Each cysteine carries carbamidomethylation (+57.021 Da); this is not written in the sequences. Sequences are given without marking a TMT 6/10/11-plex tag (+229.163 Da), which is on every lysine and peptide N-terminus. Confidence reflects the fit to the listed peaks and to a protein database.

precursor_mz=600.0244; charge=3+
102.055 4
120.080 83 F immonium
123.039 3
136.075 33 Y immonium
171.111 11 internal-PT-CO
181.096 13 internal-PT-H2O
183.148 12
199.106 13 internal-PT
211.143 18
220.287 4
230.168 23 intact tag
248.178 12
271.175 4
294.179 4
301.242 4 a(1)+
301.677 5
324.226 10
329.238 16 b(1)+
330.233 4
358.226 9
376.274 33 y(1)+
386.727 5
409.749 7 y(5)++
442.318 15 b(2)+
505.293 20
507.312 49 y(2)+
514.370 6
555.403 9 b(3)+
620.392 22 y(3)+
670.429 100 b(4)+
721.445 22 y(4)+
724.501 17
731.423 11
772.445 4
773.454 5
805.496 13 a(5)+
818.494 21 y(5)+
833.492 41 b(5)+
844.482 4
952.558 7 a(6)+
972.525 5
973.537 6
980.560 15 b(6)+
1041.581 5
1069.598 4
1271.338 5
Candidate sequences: {"VLLDYFPTLMK": "99%"}
Modifications: only the fixed ones; Formula: C81[13C]8H142N14[15N]2O20S; Precursor error: -0.1 ppm; Explained intensity: 75%; Backbone bonds with an ion: 10 of 10; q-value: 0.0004; Protein: Transporter associated with antigen presentation 1 (TAP1, Q5ZFP5); Location: 290-300; Residues the ladder does not order: none
Apparently also in the isolation window: QFPIGAEVPLLILR [z=3] - 505.293 [b(2)+] | 514.370 [y(4)+] | 724.501 [y(6)+] | 772.445 [b(5)+] | 972.525 [b(7)+]

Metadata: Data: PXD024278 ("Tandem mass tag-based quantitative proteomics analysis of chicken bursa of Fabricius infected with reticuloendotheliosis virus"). The material is from Gallus gallus. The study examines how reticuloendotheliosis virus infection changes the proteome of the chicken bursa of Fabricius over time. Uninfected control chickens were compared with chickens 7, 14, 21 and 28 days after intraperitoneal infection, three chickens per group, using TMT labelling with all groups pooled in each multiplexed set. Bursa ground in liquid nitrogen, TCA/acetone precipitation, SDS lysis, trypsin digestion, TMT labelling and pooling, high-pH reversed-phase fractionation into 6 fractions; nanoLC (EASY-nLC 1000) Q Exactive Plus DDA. Sample conditions: strain: specific-pathogen-free chicken; material: bursa of Fabricius; fraction: 5. The protease used was trypsin. Fragmentation by HCD; spectra measured on Q Exactive Plus.